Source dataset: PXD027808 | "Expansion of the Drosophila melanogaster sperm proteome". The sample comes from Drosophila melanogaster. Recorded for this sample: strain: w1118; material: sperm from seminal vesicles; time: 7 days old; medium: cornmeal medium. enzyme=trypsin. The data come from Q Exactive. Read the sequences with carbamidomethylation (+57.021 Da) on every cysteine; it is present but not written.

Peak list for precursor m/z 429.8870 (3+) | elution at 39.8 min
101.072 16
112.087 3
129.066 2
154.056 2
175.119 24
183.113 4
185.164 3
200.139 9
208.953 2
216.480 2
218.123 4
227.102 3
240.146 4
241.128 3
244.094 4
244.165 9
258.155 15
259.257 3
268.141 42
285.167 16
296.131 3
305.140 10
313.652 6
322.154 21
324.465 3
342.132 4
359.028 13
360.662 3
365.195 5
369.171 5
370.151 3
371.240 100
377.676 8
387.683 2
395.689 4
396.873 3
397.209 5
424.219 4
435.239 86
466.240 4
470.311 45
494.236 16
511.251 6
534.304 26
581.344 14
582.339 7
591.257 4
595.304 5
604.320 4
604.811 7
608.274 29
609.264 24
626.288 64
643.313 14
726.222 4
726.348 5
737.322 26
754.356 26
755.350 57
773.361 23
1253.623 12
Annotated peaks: 175.119 [y1], 322.154 [y2], 435.239 [y3], 218.123 [y3^2], 534.304 [y4], 285.167 [b2], 626.288 [b5], 313.652 [b5^2], 377.676 [b6^2], 258.155 [y2-CH4SO], 371.240 [y3-CH4SO], 470.311 [y4-CH4SO], 268.141 [b2-NH3], 365.195 [b3-NH3], 494.236 [b4-NH3], 608.274 [b5-H2O], 609.264 [b5-NH3], 737.322 [b6-NH3], 101.072 [a1], 227.102 [internal PE], 244.094 [internal DQ], 342.132 [internal PED], 112.087 [R-NH3 immonium]
Call: QRPEDQVLM(+15.99)R, 0.99
Mods: oxidation on M9; Precursor mass error: -0.7 ppm; Intensity explained: 67%; Cleavages seen: 6 of 9; Observed mass: 1286.639 Da; Order taken from the database: Q1-R2, P3-D5